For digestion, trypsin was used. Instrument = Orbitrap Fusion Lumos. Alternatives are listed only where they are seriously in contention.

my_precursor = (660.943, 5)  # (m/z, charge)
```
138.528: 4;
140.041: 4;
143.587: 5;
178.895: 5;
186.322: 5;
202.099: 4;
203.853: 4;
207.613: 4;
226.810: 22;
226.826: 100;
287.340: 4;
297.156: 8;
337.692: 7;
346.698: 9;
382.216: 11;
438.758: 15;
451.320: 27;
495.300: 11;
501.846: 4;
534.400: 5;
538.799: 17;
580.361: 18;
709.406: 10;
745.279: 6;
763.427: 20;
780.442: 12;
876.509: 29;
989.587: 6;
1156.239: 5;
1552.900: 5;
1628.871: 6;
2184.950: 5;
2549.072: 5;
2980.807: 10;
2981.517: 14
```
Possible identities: {"(tmtpro)-TQTGALIMIFDSADGAADAAPAQAEEK(tmtpro)": "high"}
Mods: a TMTpro tag on the N-terminus and a TMTpro tag on K27
Formula: C130[13C]14H232N32[15N]4O49S
Bond coverage: 8 of 26
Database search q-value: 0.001
Neutral mass: 3299.679 Da
Peak annotations: 876.509 b6, 451.320 y1, 763.427 b5, 580.361 y2, 538.799 y7(2+), 780.442 y4, 709.406 y3, 297.156 PAQ internal, 989.587 b7